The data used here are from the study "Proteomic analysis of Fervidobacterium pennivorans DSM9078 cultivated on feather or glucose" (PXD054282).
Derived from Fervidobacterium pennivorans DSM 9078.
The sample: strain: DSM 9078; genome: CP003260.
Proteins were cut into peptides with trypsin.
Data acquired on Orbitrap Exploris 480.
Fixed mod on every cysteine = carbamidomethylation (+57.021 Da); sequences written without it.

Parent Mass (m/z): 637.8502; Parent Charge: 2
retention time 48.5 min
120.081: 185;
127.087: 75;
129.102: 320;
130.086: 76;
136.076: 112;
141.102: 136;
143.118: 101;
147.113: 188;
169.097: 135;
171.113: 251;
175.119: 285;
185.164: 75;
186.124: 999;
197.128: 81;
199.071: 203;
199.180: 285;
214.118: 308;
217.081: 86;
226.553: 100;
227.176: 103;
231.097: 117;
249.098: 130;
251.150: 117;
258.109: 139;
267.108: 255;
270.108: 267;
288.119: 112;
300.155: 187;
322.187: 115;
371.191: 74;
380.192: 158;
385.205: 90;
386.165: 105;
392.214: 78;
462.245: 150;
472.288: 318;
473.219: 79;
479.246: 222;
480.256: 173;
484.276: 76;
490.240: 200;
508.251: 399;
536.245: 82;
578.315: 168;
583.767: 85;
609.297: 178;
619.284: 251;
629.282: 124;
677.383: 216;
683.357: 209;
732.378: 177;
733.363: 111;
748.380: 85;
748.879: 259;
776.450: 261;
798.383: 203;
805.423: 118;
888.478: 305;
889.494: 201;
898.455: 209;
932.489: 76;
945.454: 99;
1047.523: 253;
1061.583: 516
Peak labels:
y1 +K	147.113
y4 +GST	392.214
y5 +S	479.246
y6 +V	578.315
y7 +V	677.383
y8 +V	776.450
y11 +GDI	1061.583
b2 +NV	214.118
b4 +GD	386.165
y1-H2O	129.102
y1-NH3	130.086
a2	186.124
int. VGDI	385.205
Best hit: NVGDIVVVSGSTK (99%)
PTMs: none | Calculated mass: 1273.6878 Da | Matched intensity: 30% | Bond coverage: 8 of 12 | Neutral mass: 1273.686 Da | Cleavage: one end was not made by the enzyme | Order taken from the database: N1-V2, G3-D4, G10-T12